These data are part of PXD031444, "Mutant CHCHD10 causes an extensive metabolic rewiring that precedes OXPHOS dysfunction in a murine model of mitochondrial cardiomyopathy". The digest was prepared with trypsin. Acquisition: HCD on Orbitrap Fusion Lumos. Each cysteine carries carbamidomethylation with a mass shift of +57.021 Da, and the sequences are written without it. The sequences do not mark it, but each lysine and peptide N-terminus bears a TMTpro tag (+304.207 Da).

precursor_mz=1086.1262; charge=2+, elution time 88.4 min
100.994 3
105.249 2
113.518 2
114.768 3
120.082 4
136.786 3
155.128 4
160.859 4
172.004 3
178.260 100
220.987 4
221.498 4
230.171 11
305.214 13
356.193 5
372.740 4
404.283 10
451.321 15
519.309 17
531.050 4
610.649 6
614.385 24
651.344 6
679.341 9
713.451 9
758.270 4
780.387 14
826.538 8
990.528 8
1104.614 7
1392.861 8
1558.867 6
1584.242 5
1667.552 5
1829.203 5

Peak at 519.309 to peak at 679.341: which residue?
Delta = 160.032; match: cysteine (C) with carbamidomethylation (residue mass 160.031).

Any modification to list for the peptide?
No modification to report.

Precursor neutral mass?
2170.238 Da; that is (m/z − 1.00728) times 2.

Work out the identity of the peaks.
m/z 451.321: y1
m/z 614.385: y2
m/z 713.451: y3
m/z 826.538: y4
m/z 404.283: b1
m/z 519.309: b2
m/z 679.341: b3
m/z 780.387: b4
m/z 990.528: b6
m/z 651.344: a3
m/z 356.193: LNQ internal
m/z 305.214: intact tag

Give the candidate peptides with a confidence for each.
VDCTPLLNQLVYK
Match probability: 99%

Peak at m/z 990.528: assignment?
What appears at m/z 990.528 is b6, namely the first 6 residues (VDCTPL), charge 1+.